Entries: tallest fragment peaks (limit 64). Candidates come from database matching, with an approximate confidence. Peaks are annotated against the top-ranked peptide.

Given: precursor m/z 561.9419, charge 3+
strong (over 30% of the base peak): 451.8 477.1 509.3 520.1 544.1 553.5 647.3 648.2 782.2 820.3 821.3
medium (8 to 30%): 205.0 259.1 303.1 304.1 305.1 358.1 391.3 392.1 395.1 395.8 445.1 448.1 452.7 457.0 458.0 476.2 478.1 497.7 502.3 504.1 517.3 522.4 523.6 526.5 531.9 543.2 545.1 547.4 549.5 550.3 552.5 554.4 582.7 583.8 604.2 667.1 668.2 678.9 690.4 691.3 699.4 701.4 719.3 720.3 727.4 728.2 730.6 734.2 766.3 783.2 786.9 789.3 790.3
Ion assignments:
b8 2+	451.8
b9 2+	509.3
b11 2+	647.3
y6	782.2
y4	520.1
y5 or y11 2+	667.1
b10 2+	582.7
y7 2+	448.1
b7 2+	395.1
y6 isotope	783.2
b7	789.3
Call: RPPGYAFIDFEDTR (prob. 90%)
Calculated mass: 1682.8053 Da; Precursor mass error: -0.8 ppm; Matched intensity: 30%; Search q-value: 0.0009; Measured neutral mass: 1682.804 Da; Residues whose order the peaks leave open: R1-F7, D12-R14

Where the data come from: Untargeted LC-MS runs of samples labelled Opuntia (prickly pear cactus), in two groups coded E and EndoR that were acquired on different occasions. Digested with trypsin. For these spectra the fragmentation method was CID. Expect fragment mass errors of up to 0.5 m/z.